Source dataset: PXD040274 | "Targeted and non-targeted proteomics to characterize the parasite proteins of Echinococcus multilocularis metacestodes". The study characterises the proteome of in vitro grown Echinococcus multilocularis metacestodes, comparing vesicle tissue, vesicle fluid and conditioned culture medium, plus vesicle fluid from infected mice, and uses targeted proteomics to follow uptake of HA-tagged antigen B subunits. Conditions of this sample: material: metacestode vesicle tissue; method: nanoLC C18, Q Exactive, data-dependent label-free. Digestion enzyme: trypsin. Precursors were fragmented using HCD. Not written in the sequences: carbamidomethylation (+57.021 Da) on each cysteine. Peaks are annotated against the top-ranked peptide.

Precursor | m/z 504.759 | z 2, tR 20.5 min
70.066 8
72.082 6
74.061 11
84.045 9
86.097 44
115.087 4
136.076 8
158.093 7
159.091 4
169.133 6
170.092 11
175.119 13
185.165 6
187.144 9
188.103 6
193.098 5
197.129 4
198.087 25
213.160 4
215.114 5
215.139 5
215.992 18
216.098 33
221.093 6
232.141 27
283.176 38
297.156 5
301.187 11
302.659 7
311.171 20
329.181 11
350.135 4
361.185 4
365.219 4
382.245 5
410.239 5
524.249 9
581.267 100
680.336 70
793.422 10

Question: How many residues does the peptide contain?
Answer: Its length is 10 residues.

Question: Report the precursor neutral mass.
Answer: 1007.503 Da [(m/z − 1.00728) × 2].

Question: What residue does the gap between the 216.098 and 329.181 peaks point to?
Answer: Gap 113.083: leucine or isoleucine (L/I), residue mass 113.084.

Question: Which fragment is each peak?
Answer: 72.082 -> imm V, 74.061 -> imm T, 84.045 -> imm E-H2O, 86.097 -> imm L/I, 136.076 -> imm Y, 158.093 -> y1-NH3, 175.119 -> y1, 185.165 -> int(LV-CO), 187.144 -> int(TL-CO), 188.103 -> a3, 193.098 -> int(GY-CO), 197.129 -> int(TL-H2O), 198.087 -> b3-H2O, 213.160 -> int(LV), 215.114 -> y2-NH3, 215.139 -> int(TL), 216.098 -> b3, 221.093 -> int(GY), 232.141 -> y2, 301.187 -> a4, 311.171 -> b4-H2O, 329.181 -> b4, 350.135 -> int(GYE), 361.185 -> y3, 410.239 -> b5-H2O, 524.249 -> y4, 581.267 -> y5, 680.336 -> y6, 793.422 -> y7

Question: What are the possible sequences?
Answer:
1) GGTLVGYEGR: firm, 99%

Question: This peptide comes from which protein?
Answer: UTP--glucose-1-phosphate uridylyltransferase (EmuJ_000843500, A0A068Y7S5), residues 291 to 300.

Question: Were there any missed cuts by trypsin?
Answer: No.

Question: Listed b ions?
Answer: b3 and b4.